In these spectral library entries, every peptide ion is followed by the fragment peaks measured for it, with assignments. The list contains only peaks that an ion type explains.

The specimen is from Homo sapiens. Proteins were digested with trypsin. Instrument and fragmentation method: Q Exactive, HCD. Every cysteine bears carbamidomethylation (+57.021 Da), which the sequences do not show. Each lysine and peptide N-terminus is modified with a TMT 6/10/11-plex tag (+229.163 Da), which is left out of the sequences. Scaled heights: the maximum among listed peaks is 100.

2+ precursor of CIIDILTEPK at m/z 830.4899
197.129	7	LT-18 internal
215.140	3	LT internal
230.170	63	tag ion
362.207	16	a1
376.276	32	y1
390.201	40	b1
473.329	100	y2
475.291	13	a2
503.285	21	b2
514.300	4	y7-17^2
584.363	7	y3-18
602.371	7	y3
616.370	16	b3
703.418	13	y4
731.397	69	b4
816.500	8	y5
844.481	24	b5
929.587	9	y6
957.564	12	b6
1040.600	7	b7-18
1044.616	6	y7
1058.615	7	b7
1169.649	8	b8-18
1187.660	10	b8
Conf.: firm, 99%

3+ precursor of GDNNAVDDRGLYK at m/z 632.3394
230.170	50	tag ion
376.276	36	y1
402.219	34	b2
424.764	9	y5-17^2
433.277	63	y5^2
482.279	7	y6-17^2
490.790	100	y6^2
516.263	17	b3
539.340	32	y2
593.787	9	b9^2
630.305	41	b4
652.424	8	y3
673.347	15	a5
701.341	32	b5
709.446	38	y4
747.397	16	y11^2
747.898	17	y11^2 M+1
800.410	16	b6
898.410	7	b7-17
915.436	48	b7
1030.462	14	b8
1078.573	6	y7-17
Conf.: firm, 99%

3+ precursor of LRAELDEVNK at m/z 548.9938
230.170	62	tag ion
250.181	14	b2^2
350.221	25	b4^2
376.275	31	y1
464.276	100	b6^2
473.292	11	y2-17
482.329	8	b2-17
490.318	61	y2
528.797	34	b7^2
543.322	10	p-17^3
553.367	12	b3-17
589.386	24	y3
682.408	28	b4-17
718.428	26	y4
833.458	9	y5
910.519	17	b6-17
927.548	26	b6
1039.564	8	b7-17
1056.581	11	b7
Conf.: firm, 99%